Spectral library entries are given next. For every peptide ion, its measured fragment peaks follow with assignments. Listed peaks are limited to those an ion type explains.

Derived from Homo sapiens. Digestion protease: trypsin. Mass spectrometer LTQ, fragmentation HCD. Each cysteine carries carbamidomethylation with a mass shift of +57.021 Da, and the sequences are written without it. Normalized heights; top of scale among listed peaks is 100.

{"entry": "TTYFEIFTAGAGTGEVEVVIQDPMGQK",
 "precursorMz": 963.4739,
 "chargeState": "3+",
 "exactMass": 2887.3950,
 "ms2": {"560.286": [100, "y5"], "1015.524": [37, "y9"], "916.455": [36, "y8"], "675.313": [32, "y6"], "120.081": [28, "F immonium"], "803.371": [27, "y7"], "136.076": [26, "Y immonium"], "348.156": [23, "b3-18"], "332.194": [22, "y3"], "642.276": [20, "b5"], "1114.597": [18, "y10"], "786.342": [17, "y7-17"], "229.118": [16, "int. EV"], "1243.635": [15, "y11"], "755.357": [15, "b6"], "203.102": [14, "b2"], "440.181": [14, "int. YFE"], "201.123": [13, "int. EV-28"], "147.113": [13, "y1"], "283.144": [13, "int. YF-28"], "277.119": [13, "int. FE"], "366.166": [12, "b3"], "311.141": [12, "int. YF"], "185.092": [9, "b2-18"], "414.181": [9, "int. PMGQ"], "129.102": [9, "y1-18"], "737.349": [9, "b6-18"], "357.178": [9, "int. IQD"], "624.266": [9, "b5-18"], "187.072": [9, "int. GE"], "130.086": [9, "y1-17"], "513.235": [8, "b4"], "463.233": [8, "y4"], "175.108": [8, "a2"], "328.187": [8, "int. VEV"], "543.258": [8, "y5-17"], "215.139": [7, "int. EI-28"], "242.149": [7, "int. IQ"], "244.093": [7, "int. QD"], "173.092": [7, "int. TA"], "243.135": [6, "int. EI"]}}
Posterior probability: 99%

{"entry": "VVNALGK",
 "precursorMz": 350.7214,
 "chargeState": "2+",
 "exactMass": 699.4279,
 "ms2": {"171.149": [100, "a2"], "204.135": [71, "y2"], "317.219": [63, "y3"], "502.299": [59, "y5"], "601.367": [40, "y6"], "388.256": [29, "y4"], "129.103": [24, "y1-18"], "147.113": [23, "y1"], "299.206": [21, "y3-18"], "187.108": [18, "y2-17"], "130.087": [18, "y1-17"], "199.145": [16, "b2"], "370.247": [13, "y4-18"], "186.123": [10, "y2-18"]}}
Posterior probability: 99%